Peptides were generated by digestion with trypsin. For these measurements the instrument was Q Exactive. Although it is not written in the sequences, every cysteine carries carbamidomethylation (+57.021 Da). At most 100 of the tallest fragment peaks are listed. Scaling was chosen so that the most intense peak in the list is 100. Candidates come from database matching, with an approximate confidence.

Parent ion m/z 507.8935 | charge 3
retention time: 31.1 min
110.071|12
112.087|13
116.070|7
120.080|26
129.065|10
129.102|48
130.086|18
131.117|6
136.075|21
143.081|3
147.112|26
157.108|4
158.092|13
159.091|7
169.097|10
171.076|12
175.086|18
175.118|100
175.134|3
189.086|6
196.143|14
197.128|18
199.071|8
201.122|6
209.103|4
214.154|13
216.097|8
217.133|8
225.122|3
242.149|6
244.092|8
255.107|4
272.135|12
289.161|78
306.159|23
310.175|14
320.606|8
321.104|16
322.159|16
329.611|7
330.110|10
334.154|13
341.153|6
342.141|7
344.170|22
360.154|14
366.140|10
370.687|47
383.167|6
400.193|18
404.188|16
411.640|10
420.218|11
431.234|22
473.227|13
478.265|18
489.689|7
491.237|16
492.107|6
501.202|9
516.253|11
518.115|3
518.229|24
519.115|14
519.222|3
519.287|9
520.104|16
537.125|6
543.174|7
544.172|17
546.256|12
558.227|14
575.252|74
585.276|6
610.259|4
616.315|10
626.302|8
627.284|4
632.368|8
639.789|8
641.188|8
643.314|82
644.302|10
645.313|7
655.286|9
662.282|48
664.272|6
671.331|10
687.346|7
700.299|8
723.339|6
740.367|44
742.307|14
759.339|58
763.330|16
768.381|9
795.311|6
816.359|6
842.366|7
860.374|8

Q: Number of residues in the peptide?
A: It contains 13 residues.

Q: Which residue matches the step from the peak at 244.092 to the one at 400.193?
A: A gap of 156.101 fits arginine (R), residue mass 156.101.

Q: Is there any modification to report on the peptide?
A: No modifications to list.

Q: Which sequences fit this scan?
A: NERPFDTSGNDNR
Confidence: secure
Runners-up: -

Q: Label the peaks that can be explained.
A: 175.118 -> y1, 289.161 -> y2, 575.252 -> y5, 759.339 -> b6, 662.282 -> y6, 120.080 -> imm F, 518.229 -> y4, 400.193 -> b3, 763.330 -> y7, 404.188 -> y3, 742.307 -> b6-NH3, 558.227 -> y5-NH3, 360.154 -> internal PFD, 158.092 -> y1-NH3, 112.087 -> imm R-NH3, 272.135 -> y2-NH3, 516.253 -> internal RPFD, 501.202 -> y4-NH3, 639.789 -> y11²⁺, 626.302 -> b5-H2O, 216.097 -> a2, 244.092 -> b2, 383.167 -> b3-NH3, 627.284 -> b5-NH3, 157.108 -> y1-H2O